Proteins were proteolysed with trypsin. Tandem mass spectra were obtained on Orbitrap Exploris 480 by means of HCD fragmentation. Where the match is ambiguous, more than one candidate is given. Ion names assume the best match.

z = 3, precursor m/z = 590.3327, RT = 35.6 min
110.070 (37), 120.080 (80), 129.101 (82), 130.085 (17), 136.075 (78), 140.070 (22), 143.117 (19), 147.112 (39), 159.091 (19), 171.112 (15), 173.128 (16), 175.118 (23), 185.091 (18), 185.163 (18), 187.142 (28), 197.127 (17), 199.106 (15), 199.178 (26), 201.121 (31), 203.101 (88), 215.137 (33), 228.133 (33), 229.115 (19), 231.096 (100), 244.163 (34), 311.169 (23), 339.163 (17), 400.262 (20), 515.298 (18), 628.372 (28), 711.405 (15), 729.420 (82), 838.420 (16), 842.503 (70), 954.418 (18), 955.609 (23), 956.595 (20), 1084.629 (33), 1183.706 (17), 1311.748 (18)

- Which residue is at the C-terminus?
  Residue: lysine (K).

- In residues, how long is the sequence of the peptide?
  It has 16 residues.

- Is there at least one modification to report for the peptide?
  Modifications to report: none.

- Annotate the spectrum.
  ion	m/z
y1	147.11
y2	244.16
y3	400.26
y5	628.37
y6	729.42
y7	842.50
y9	1084.63
y10	1183.71
y12	1311.75
b2	231.10
y1-18	129.10
y1-17	130.09
y6-18	711.41
a2	203.10
internal AV-28	143.12
internal AV	171.11
internal IT-28	187.14
internal IT-18	197.13
internal EV-28	201.12
internal IT	215.14
internal VQ	228.13
internal EV	229.12

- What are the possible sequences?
  1. TEVQGAVEIITIDRPK (99%)